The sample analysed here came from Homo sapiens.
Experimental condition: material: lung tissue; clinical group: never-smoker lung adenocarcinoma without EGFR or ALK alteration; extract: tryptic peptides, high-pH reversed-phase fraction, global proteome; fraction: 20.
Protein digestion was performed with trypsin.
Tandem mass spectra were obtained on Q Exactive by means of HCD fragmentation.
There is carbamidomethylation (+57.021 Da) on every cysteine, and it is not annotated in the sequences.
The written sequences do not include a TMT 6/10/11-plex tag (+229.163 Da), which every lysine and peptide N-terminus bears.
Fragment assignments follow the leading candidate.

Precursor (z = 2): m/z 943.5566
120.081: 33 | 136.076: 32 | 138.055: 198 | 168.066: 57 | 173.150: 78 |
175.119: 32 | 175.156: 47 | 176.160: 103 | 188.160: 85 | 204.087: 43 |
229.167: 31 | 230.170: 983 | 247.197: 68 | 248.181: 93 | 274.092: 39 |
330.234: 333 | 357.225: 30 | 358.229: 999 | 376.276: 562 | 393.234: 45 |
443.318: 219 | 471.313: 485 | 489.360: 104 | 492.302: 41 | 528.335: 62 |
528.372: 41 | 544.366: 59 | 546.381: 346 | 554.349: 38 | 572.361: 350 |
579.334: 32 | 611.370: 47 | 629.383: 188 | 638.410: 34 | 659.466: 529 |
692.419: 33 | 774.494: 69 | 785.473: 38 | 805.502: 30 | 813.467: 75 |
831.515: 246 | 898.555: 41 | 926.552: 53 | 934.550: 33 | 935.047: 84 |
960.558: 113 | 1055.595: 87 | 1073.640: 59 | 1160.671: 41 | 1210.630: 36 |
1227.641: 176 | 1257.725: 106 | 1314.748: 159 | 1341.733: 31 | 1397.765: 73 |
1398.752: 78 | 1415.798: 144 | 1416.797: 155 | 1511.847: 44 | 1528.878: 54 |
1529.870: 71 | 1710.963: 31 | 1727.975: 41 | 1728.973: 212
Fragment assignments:
whole tag 230.170
a1+ 330.234
b1+ 358.229
y1+ 376.276
a2+ 443.318
b2+ 471.313
y2+ 489.360
y3-H2O+ 528.372
a3+ 544.366
y3+ 546.381
b3-H2O+ 554.349
b3+ 572.361
b4-H2O+ 611.370
b4+ 629.383
y4+ 659.466
y5+ 774.494
a6+ 785.473
b6+ 813.467
y6+ 831.515
a7+ 898.555
b7+ 926.552
precursor-H2O++ 934.550
precursor-NH3++ 935.047
y7+ 960.558
b8+ 1055.595
y8+ 1073.640
y9+ 1160.671
b10+ 1227.641
y10+ 1257.725
y11+ 1314.748
y12+ 1415.798
y12+ M+1 1416.797
y13-NH3+ 1511.847
y13+ 1528.878
y13+ M+1 1529.870
Suggested sequence: QITGPSLEGDLGLK - confident
Modified residues: only the fixed ones
Formula: C78[13C]8H146N18[15N]2O26
Monoisotopic mass: 1885.0926 Da
Bonds covered: 13 of 13
Cleavage: one end was not made by the enzyme
Residues whose order the peaks leave open: none